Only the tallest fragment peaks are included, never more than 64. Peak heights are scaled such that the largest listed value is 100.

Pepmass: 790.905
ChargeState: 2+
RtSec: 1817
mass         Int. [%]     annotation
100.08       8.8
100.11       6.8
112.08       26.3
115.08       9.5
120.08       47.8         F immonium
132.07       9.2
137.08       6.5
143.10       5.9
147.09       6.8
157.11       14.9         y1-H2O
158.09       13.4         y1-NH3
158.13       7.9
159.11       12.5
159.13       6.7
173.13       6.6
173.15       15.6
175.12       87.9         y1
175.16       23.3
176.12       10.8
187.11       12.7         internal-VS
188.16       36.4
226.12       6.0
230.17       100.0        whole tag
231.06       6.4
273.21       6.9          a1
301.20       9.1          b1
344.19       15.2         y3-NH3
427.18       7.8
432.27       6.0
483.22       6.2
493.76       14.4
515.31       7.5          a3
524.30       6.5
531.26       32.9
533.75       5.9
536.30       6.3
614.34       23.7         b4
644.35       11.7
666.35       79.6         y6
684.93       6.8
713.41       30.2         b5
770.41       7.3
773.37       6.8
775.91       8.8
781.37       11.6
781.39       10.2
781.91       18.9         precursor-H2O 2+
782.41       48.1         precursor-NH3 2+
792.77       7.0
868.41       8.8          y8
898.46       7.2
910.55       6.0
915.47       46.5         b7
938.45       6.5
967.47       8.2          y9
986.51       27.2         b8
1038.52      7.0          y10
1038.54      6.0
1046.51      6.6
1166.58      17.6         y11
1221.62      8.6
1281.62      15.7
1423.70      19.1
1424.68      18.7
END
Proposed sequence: (+229.16)-ANQAVSDAFSSVR (confidence 0.90)
Molecular formula: C64[13C]4H110N19[15N]O23; Matched intensity: 58%; Bond coverage: 8 of 12; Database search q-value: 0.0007; Neutral mass: 1579.795 Da; Stretches of unproven order: S6-D7, F9-V12

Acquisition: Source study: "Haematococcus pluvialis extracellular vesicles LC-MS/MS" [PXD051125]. Conditions of this sample: organism: Haematococcus pluvialis; material: extracellular vesicles from culture medium; treatment: high light (350 µmol/m2/s) and sodium acetate (45 mM) stress; extract: exosome protein extraction kit, tryptic peptides; method: TMT labelling, HPLC fractionation, LC-MS/MS. Proteins were proteolysed with trypsin.